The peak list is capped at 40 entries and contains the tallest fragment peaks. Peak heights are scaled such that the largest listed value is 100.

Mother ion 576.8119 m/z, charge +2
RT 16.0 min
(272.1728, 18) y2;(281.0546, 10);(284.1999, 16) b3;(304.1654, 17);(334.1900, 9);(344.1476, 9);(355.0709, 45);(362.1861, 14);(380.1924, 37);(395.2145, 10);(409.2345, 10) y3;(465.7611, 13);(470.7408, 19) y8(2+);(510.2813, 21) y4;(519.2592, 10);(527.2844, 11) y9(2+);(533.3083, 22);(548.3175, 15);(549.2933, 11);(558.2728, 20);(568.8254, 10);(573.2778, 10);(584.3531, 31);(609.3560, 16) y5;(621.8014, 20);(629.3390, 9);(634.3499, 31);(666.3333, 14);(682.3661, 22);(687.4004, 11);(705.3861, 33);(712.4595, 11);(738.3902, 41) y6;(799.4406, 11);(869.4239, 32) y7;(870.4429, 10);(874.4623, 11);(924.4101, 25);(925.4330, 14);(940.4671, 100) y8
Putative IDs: {"VIAMEVTHPR": "99%"}
Formula: C50H85N15O14S; Precursor mass error: -2.5 ppm; Share of listed intensity explained: 36%; From protein: Phospho-2-dehydro-3-deoxyheptonate aldolase (MXAN_3219, Q1D7F5); Location: 167-176; Order not shown by the fragments: P9-R10

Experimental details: Organism: Myxococcus xanthus DK 1622. Recorded for this sample: strain: DK1622 background; material: cells. Protein digestion was performed with trypsin. For these measurements the instrument was Orbitrap Exploris 480 and fragmentation was done by HCD.